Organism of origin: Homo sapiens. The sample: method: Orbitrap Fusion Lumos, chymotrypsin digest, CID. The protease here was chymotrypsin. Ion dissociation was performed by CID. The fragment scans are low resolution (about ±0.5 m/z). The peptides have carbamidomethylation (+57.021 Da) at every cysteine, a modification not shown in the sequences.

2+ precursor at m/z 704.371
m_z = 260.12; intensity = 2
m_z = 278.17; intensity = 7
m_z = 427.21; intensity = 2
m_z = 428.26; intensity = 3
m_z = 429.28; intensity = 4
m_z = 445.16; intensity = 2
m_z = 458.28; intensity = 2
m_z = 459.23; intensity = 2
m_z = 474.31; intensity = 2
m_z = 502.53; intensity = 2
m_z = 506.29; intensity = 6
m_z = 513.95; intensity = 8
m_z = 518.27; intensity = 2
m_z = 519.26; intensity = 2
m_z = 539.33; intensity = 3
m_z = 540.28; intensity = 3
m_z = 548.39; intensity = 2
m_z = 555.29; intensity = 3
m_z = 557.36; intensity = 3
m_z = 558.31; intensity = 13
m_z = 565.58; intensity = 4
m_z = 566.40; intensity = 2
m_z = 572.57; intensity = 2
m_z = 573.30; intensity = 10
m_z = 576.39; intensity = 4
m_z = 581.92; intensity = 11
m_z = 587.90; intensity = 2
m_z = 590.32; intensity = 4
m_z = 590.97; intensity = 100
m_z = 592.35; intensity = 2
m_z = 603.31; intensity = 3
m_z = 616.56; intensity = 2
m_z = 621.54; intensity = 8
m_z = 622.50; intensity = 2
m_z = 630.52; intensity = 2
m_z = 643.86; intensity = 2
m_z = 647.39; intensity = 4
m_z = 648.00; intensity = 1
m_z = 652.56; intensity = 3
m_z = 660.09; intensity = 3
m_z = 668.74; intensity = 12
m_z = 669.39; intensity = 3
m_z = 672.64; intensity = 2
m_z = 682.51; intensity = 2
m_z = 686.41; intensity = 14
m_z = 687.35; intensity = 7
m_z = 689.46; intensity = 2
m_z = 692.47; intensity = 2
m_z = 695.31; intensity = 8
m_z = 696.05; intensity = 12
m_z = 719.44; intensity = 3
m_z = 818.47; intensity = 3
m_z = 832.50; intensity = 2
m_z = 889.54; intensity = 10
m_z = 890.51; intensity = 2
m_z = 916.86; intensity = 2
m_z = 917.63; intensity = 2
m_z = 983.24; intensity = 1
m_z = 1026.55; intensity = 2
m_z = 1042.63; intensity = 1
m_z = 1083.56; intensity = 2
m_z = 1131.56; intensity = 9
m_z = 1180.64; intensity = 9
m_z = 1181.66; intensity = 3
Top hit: NLPGHGLETRVGSA (very high, 99%)
Mods: none
Calculated monoisotopic mass: 1406.7266 Da
Share of listed intensity explained: 54%
Backbone bonds with an ion: 8 of 13
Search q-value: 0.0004
Precursor neutral mass: 1406.727 Da
Specificity: one end was not made by the enzyme
Peak annotations: 513.95 is y10++; 519.26 is b5; 548.39 is a6; 558.31 is b6-H2O; 573.30 is y6-NH3; 576.39 is b6; 581.92 is y12-H2O++; 590.32 is y6; 590.97 is y12++; 647.39 is y13++; 689.46 is b7; 719.44 is y7; 818.47 is b8; 889.54 is y9; 890.51 is y9 isotope; 1083.56 is y11; 1180.64 is y12; 1181.66 is y12 isotope